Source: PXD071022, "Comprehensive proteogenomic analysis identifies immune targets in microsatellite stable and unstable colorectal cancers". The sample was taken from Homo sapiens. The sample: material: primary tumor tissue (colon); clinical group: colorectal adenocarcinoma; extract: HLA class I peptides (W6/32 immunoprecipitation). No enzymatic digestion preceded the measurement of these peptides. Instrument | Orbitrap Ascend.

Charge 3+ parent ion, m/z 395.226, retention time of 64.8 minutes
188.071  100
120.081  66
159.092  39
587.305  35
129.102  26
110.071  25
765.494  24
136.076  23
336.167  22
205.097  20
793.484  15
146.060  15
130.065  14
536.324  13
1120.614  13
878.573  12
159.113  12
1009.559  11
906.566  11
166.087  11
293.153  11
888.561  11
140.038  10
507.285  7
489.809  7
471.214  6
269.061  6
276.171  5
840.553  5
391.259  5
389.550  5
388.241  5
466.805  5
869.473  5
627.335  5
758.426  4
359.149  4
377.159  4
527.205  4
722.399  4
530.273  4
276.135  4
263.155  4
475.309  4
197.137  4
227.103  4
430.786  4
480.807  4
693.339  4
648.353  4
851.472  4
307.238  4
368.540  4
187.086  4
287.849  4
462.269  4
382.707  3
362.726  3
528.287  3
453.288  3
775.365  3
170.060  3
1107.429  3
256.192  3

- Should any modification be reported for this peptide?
  No.

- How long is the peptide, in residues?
  The peptide is 9 residues long.

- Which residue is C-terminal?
  The residue is tryptophan (W).

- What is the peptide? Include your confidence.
  1. KSVFKKFNW [99%]

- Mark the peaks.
  imm. F (120.081) | imm. W (159.092) | y1-H2O+ (187.086) | y1+ (205.097) | precursor-NH3+++ (389.550) | b4+ (462.269) | y8++ (528.287) | y5+ (722.399) | y6+ (869.473)